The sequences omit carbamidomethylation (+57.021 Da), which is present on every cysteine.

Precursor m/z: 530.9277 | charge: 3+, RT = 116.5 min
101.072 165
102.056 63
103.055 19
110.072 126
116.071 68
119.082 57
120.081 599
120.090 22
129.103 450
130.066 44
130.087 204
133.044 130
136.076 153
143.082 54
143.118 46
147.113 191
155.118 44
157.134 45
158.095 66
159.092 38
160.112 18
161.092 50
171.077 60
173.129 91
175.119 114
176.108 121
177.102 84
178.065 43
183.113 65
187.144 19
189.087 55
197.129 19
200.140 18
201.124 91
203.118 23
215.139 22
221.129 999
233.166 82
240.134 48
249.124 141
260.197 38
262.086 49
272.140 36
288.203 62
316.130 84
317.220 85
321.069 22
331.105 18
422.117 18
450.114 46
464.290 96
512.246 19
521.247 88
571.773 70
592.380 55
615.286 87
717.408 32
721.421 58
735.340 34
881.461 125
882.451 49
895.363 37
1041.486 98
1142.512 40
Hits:
1. TFLSTCCEKFGLK, 99%
PTMs: only the fixed ones | Calculated monoisotopic mass: 1589.7582 Da | Precursor mass error: +1.9 ppm | Protein: Proto-oncogene vav (VAV1, P15498) | Residues: 77-89
Interpreted peaks:
221.129,a2
120.081,Imm-F
129.103,y1-18
130.087,y1-17
147.113,y1
249.124,b2
133.044,Imm-C(cam)
881.461,y7
1041.486,y8
464.290,y4
173.129,internal-LS-28
201.124,internal-LS
521.247,y8^2
615.286,y10^2
317.220,y3
571.773,y9^2
183.113,internal-LS-18
102.056,Imm-E
171.077,internal-ST-18
721.421,y6
189.087,internal-ST
592.380,y5
161.092,internal-ST-28
262.086,internal-TC
450.114,internal-CCE
260.197,y2
321.069,internal-CC
512.246,y8-18^2
422.117,internal-TCC

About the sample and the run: The sample under study is from Homo sapiens. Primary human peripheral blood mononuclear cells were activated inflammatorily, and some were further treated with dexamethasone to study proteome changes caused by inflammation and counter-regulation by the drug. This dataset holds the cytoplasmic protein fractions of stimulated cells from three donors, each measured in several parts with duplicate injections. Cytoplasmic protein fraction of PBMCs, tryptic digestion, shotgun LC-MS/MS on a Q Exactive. Recorded for this sample: material: peripheral blood mononuclear cells; treatment: inflammatory stimulation; extract: cytoplasmic protein fraction; method: Q Exactive, shotgun LC-MS/MS. Protease: trypsin. Fragmentation by HCD.